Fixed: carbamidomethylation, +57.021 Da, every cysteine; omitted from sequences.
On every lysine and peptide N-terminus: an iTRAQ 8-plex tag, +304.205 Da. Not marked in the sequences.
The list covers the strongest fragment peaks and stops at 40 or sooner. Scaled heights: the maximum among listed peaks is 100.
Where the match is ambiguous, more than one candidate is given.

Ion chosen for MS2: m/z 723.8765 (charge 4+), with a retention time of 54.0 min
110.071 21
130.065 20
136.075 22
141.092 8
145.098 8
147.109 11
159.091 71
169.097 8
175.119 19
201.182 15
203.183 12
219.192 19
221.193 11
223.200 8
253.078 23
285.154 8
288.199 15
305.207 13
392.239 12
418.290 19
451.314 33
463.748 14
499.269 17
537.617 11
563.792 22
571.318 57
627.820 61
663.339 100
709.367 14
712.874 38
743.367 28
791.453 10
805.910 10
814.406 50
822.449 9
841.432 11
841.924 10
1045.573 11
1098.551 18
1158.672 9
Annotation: 110.07 -> immonium H; 159.09 -> immonium W; 175.12 -> y1; 285.15 -> int(NVA); 288.20 -> y2; 392.24 -> b1; 463.75 -> b6(2+); 499.27 -> b7(2+); 563.79 -> b8(2+); 571.32 -> y5; 627.82 -> b9(2+); 663.34 -> b10(2+); 712.87 -> b11(2+); 743.37 -> y7; 805.91 -> b12(2+); 814.41 -> y8; 841.43 -> b13(2+); 1098.55 -> y11
Possible identities:
- SPHSNVAEQAVWALGNIAGDGPELR [very high, 99%]
Mods: only the fixed ones
Precursor error: -2.2 ppm
Matched intensity: 65%
Bonds covered: 15 of 24
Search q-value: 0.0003
Precursor neutral mass: 2891.477 Da
Residues whose order the peaks leave open: P2-V6, G15-I17, G19-D20, G21-E23

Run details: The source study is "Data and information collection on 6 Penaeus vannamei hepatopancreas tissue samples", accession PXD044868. Sample origin: Penaeus vannamei. Sample conditions: material: hepatopancreas; treatment: white spot syndrome virus infection; time: 12 h post infection. The protein sample was treated with trypsin for digestion. Note that the instrument was Q Exactive HF.